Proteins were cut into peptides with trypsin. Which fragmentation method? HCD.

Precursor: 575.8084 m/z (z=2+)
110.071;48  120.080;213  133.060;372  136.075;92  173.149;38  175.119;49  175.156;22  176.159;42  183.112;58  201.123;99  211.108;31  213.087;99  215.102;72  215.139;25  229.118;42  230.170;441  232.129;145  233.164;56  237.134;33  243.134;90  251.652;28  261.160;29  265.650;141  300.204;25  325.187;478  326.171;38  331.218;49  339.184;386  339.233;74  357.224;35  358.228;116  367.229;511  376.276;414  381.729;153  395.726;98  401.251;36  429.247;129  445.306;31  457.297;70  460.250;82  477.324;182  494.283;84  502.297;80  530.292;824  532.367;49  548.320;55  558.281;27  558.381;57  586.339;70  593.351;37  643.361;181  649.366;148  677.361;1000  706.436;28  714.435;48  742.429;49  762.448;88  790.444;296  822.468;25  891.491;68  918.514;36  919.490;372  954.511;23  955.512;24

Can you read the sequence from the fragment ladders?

The precursor at m/z 575.8084 with charge 2+ has a neutral mass of 1149.602 Da.

b ions, from the N-terminus, starting at a proton (1.007):
b1 367.229: +366.222 = H with the terminal +229.16
b2 530.292: +163.063 = Y
b3 677.361: +147.069 = F
b4 790.444: +113.083 = L/I
b5 919.490: +129.046 = E
Spacing between the final b ion and MH+ minus water: 213.11 = a gap, perhaps G + R, or N + V

That gives [+229.1629]-HYFLE<gap 213.11>; these steps do not settle the rest. Leu and Ile weigh the same, so both are written L.

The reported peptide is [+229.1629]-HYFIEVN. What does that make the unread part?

The gap of 213.11 is VN, calculated 213.111.
Peptide mass: 1149.602 Da (calculated).

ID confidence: firm, 98%
Fragment annotation: y1 (133.060) | y2 (232.129) | b1 (367.229) | b2 (530.292) | b3 (677.361) | b4 (790.444) | b4^2+ (395.726) | b5 (919.490) | b5^2+ (460.250) | y2-NH3 (215.102) | a1 (339.233) | a2 (502.297) | a3 (649.366) | a4 (762.448) | a5 (891.491) | internal-EV-CO (201.123) | internal-EV-H2O (211.108) | internal-IE-CO (215.139) | internal-EV (229.118) | internal-FI-CO (233.164) | internal-IE (243.134) | internal-FI (261.160) | Imm-H (110.071) | Imm-F (120.080) | Imm-Y (136.075) | intact tag (230.170)